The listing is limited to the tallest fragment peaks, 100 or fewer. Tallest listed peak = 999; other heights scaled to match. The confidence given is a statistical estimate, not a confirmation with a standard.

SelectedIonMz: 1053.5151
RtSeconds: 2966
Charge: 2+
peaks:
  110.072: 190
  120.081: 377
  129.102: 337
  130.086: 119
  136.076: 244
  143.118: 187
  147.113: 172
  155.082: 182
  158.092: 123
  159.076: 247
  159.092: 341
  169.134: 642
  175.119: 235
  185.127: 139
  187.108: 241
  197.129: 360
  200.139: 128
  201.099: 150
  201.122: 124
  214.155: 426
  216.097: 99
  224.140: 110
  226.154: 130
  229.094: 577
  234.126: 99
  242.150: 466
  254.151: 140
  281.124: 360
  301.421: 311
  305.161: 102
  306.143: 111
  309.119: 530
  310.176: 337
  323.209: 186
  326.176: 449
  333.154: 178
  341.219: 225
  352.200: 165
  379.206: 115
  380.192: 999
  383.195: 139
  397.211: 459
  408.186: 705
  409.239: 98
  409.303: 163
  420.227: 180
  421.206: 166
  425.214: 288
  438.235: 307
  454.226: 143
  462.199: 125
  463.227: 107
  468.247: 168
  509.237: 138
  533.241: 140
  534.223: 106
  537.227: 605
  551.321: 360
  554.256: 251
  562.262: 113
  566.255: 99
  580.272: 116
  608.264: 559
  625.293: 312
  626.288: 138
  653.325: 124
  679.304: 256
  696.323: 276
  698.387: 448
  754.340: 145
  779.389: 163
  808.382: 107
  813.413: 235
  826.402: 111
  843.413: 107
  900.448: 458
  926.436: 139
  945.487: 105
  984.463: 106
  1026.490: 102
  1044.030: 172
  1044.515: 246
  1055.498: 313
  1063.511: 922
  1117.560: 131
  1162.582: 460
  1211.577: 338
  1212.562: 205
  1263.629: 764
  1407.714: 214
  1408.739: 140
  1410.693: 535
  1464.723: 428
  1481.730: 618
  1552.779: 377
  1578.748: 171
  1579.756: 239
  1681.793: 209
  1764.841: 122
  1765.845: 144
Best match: unassigned

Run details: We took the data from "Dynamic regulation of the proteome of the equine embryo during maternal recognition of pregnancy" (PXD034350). The sample under study is from Equus caballus. Embryo samples concentrated on 10K Amicon filters, short SDS-PAGE, in-gel reduction, alkylation, LysC and trypsin digestion; nano-LC on a 50 cm C18 EasySpray column coupled to a Q Exactive HF-X, data-dependent acquisition, MaxQuant analysis. The sample: material: embryo (conceptus). For digestion, trypsin was used. The spectra were recorded with HCD fragmentation.